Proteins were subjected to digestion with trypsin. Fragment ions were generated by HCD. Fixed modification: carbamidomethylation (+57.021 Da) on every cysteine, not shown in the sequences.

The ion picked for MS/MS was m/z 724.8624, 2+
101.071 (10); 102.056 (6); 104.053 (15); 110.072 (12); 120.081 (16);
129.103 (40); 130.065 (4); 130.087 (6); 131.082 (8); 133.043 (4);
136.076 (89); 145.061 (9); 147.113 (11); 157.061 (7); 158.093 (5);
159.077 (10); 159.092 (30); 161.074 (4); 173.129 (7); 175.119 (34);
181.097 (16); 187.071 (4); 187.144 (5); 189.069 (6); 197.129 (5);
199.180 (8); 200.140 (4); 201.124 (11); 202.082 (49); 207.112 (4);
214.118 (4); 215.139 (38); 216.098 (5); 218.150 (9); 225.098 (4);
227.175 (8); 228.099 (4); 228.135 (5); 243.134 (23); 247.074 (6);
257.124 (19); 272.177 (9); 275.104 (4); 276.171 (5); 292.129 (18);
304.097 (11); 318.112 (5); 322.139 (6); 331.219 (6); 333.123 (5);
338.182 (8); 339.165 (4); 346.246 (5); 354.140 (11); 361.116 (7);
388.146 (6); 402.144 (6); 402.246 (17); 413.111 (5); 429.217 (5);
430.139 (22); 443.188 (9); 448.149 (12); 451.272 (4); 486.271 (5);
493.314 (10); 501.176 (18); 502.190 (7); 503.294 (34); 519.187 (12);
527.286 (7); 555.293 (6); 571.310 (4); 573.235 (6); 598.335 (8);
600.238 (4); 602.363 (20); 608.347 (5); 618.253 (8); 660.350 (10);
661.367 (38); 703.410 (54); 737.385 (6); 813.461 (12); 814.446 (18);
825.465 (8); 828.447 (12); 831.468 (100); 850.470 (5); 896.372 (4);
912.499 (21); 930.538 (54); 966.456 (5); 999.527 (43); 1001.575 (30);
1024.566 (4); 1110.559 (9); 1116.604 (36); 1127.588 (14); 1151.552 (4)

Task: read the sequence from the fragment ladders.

Precursor (2+) at m/z 724.8624: neutral mass 1447.710 Da.

From a start of water plus a proton (19.018), the y ions read from the C-terminal end:
y1 175.119: +156.101 = R
y 402.246: +227.127 = a gap consistent with A + R, or L/I + N, or Q + V
y 503.294: +101.048 = T
y 602.363: +99.069 = V
y 703.410: +101.047 = T
y 831.468: +128.058 = Q
y 930.538: +99.070 = V
y 1001.575: +71.037 = A
y 1116.604: +115.029 = D
MH+ minus the last y ion: 332.11 = an open gap

Beginning at a proton (1.007), read the b ions from the N-terminus:
b2 145.061: +144.054 = a gap consistent with G + S
b3 202.082: +57.021 = G
b4 333.123: +131.041 = M
b5 448.149: +115.026 = D
b6 519.187: +71.038 = A
b7 618.253: +99.066 = V

Partial sequence: [144.054]GMDAVQTVT[227.127]R.

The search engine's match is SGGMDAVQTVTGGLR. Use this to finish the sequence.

Gap 144.054 -> SG (144.053)
Gap 227.127 -> GGL (227.127)
The whole peptide comes to 1447.709 Da, against 1447.710 measured.

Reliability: 0.99
Ion assignments:
175.119: y(1)
402.246: y(4)
503.294: y(5)
602.363: y(6)
703.410: y(7)
831.468: y(8)
930.538: y(9)
1001.575: y(10)
1116.604: y(11)
145.061: b(2)
202.082: b(3)
333.123: b(4)
448.149: b(5)
519.187: b(6)
618.253: b(7)
158.093: y(1)-NH3
486.271: y(5)-NH3
813.461: y(8)-H2O
814.446: y(8)-NH3
430.139: b(5)-H2O
501.176: b(6)-H2O
131.082: internal-TG-CO
159.077: internal-TG
161.074: internal-GM-CO
173.129: internal-TV-CO
187.071: internal-DA
189.069: internal-GM
200.140: internal-VQ-CO
201.124: internal-TV
216.098: internal-TGG
228.135: internal-VQ
247.074: internal-MD
304.097: internal-GMD
318.112: internal-MDA
361.116: internal-GGMD
101.071: imm(Q)
104.053: imm(M)
Looks chimeric with: IEWLESHQDADIEDFKAK, charge 3, m/z 725.35; its peaks: y(1) 147.113, y(2) 218.150, b(2) 243.134, y(3) 346.246, b(3) 429.217, y(4) 493.314, y(6) 737.385, y(7) 850.470, y(10) 1151.552